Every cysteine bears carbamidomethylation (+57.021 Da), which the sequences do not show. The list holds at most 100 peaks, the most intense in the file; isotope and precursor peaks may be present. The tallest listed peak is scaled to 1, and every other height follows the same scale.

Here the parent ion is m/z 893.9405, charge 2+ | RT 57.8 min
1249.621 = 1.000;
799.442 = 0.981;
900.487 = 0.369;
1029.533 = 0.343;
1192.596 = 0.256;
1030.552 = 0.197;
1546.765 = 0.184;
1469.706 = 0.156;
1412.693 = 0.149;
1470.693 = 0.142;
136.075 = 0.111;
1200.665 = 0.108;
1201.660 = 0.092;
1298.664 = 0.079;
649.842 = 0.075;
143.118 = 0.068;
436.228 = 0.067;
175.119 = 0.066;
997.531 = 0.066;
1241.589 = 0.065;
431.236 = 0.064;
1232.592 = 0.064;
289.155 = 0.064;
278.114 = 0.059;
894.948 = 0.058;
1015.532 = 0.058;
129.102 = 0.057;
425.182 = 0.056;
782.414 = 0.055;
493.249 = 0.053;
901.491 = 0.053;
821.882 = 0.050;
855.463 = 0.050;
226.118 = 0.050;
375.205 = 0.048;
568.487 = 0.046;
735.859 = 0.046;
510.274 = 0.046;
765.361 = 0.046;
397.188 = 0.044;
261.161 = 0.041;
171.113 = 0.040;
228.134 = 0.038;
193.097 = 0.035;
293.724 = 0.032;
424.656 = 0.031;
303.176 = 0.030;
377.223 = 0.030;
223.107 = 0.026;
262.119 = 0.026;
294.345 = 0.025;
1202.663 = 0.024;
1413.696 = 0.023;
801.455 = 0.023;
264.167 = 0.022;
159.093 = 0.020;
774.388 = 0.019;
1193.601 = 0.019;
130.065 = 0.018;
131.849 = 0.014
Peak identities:
y1: 175.12
y2: 303.18
y3: 431.24
y7: 799.44
y8: 900.49
y9: 1029.53
y10: 1192.60
y11: 1249.62
y12: 1412.69
y13: 1469.71
b2: 171.11
b4: 375.21
y7-NH3: 782.41
y11-NH3: 1232.59
a2: 143.12
int IF: 261.16
int GYG: 278.11
int FGYG: 425.18
immonium Y: 136.08
y8 13C: 901.49
y10 13C: 1193.60
y12 13C: 1413.70
Plausible peptides:
* GIFGYGYETPSAIQQR (prob. 99%)
Molecular formula: C81H119N21O25 | Error: -1.2 ppm | Share of listed intensity explained: 66% | Protein match: ATP-dependent RNA helicase eIF4A (TIF1, P87206) | Neutral mass: 1785.866 Da

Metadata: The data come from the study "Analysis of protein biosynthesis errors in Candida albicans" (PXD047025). The sample originates from Candida albicans. The sample: strain: T0; genotype: wild type; material: cells; medium: YPD; time: exponential phase (OD 1.0-1.5). Digestion was done with trypsin. Instrument for these spectra: Q Exactive.